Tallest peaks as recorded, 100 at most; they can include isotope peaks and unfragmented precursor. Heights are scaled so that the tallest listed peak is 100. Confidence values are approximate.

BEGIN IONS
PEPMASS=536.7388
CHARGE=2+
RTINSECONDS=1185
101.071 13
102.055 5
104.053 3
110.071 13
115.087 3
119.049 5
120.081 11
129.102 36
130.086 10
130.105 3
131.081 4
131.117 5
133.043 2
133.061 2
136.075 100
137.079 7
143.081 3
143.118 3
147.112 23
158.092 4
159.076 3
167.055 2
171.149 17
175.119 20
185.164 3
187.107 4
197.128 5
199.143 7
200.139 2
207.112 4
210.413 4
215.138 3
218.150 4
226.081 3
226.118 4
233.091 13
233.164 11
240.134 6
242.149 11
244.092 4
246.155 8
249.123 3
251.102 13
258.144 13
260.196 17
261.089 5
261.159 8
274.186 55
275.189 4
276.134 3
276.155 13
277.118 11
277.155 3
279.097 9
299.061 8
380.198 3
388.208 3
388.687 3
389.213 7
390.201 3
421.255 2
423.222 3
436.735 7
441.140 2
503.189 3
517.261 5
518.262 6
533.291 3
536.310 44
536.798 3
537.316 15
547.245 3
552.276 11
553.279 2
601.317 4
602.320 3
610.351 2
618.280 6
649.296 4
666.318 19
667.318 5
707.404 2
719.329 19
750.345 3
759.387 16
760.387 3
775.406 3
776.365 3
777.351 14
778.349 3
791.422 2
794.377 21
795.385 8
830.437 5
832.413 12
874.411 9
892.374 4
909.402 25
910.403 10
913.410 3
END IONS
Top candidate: YDQNYDVR
Confidence: almost certain
Mods: none
Elemental formula: C46H65N13O17
Calculated monoisotopic mass: 1071.4621 Da
Precursor error: +0.8 ppm
Cleavages seen: 7 of 7
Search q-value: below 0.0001
Neutral mass: 1071.463 Da
Residues whose order the peaks leave open: none
Assignments: [(175.119, "y1"), (274.186, "y2"), (389.213, "y3"), (552.276, "y4"), (666.318, "y5"), (794.377, "y6"), (909.402, "y7"), (279.097, "b2"), (158.092, "y1-NH3"), (649.296, "y5-NH3"), (776.365, "y6-H2O"), (777.351, "y6-NH3"), (388.687, "y6-H2O^2"), (892.374, "y7-NH3"), (261.089, "b2-H2O"), (503.189, "b4-H2O"), (251.102, "a2"), (244.092, "int DQ"), (101.071, "imm Q"), (136.075, "imm Y"), (137.079, "imm Y+i"), (275.189, "y2+i"), (553.279, "y4+i"), (667.318, "y5+i"), (778.349, "y6-NH3+i"), (795.385, "y6+i"), (910.403, "y7+i")]

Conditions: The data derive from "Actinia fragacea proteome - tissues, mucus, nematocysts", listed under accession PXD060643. Material from Actinia fragacea was analysed. Recorded for this sample: material: nematocysts; extract: SDT buffer protein extract, trypsin digest. Proteins were cut into peptides with trypsin. Instrument for these spectra: Q Exactive HF.